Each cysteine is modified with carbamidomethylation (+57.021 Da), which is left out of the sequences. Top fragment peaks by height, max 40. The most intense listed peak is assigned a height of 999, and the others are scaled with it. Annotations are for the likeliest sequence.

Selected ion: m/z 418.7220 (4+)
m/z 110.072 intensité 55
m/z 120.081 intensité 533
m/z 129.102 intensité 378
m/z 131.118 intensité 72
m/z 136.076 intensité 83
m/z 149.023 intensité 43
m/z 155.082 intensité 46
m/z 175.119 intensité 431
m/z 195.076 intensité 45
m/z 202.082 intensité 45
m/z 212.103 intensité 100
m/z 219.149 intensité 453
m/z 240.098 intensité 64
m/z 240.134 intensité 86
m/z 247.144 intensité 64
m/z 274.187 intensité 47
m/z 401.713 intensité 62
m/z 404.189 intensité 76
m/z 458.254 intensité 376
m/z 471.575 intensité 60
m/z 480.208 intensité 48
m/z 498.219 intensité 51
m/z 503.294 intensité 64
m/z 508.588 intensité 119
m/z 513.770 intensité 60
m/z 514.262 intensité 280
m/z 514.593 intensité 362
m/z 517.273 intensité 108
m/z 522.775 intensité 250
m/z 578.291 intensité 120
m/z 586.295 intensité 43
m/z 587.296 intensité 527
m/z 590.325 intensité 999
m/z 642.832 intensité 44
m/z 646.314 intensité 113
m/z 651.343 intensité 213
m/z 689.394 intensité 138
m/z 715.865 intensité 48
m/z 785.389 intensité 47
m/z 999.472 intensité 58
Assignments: y1+ = 175.119 | y6++ = 401.713 | y3+ = 404.189 | y7++ = 458.254 | y8-H2O++ = 513.770 | y8-NH3++ = 514.262 | y4+ = 517.273 | y8++ = 522.775 | y9-H2O++ = 578.291 | y9++ = 587.296 | y10-NH3++ = 642.832 | y5+ = 646.314 | y10++ = 651.343 | y11++ = 715.865 | y6-NH3+ = 785.389
Ranked matches:
#1 LQEKEELRELNDR - 0.99
PTMs: none
Molecular formula: C69H118N22O26
Calculated mass: 1670.8588 Da
Mass error: +0.1 ppm
Explained intensity: 40%
Bonds covered: 10 of 12
Measured neutral mass: 1670.859 Da
Order not shown by the fragments: L1-Q2, N11-D12

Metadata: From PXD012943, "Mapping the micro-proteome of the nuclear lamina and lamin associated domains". The sample comes from Mus musculus. Proteolytic enzyme: trypsin. The peptide ions were fragmented by HCD; the mass spectrometer was LTQ Orbitrap.